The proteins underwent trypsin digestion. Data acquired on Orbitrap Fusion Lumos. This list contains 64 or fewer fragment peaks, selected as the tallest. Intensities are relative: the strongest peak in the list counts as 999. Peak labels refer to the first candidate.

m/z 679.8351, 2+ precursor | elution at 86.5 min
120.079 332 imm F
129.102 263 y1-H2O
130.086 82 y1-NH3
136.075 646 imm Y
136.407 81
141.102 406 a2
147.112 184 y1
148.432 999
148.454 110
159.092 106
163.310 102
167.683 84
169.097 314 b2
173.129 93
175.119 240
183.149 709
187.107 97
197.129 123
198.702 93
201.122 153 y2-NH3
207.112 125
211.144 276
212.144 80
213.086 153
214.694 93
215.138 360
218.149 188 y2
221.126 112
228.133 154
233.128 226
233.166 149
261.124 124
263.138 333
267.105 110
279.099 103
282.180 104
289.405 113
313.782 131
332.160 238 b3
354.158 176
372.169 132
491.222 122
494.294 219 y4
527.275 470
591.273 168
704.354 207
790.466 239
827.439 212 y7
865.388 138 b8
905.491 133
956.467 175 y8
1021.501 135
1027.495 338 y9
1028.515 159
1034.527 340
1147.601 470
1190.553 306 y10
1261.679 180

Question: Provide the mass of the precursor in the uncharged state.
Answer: Mass (neutral) 1357.656 Da, computed as (m/z − 1.00728) × 2.

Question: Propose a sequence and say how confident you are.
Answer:
- APYAEFADYLAK	99%

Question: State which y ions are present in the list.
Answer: y1, y2, y4, y7, y8, y9 and y10.

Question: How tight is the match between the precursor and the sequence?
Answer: Calculation gives m/z 679.8350, hence an error of +0.2 ppm.

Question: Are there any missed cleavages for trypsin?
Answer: No missed cleavages.